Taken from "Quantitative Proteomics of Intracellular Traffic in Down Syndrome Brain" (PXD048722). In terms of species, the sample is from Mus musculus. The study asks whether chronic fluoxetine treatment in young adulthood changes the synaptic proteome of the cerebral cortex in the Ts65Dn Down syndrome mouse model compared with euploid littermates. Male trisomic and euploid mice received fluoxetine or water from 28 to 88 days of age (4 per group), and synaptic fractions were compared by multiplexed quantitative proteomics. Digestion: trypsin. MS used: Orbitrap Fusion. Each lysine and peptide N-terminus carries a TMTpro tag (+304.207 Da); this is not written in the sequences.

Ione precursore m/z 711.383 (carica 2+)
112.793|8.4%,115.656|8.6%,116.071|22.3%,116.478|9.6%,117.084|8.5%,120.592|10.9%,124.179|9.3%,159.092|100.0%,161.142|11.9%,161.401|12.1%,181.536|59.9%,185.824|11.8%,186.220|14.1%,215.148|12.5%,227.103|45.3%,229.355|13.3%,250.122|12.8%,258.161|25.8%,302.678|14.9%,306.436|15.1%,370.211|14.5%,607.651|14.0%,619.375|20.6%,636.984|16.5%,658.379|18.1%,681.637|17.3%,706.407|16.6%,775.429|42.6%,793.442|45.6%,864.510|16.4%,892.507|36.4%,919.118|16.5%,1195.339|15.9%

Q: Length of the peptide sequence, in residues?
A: A total of 10 residues.

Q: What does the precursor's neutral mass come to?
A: The m/z less the proton mass (1.00728), all multiplied by 2, is 1420.751 Da.

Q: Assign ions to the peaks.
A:
y1 116.07
b3 619.38
b4 706.41
b5 793.44
b6 892.51
y2-H2O 227.10
b5-H2O 775.43
a6 864.51
immonium W 159.09

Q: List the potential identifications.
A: VTNSSVWVEP
P(correct): 99%

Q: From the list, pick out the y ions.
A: y1.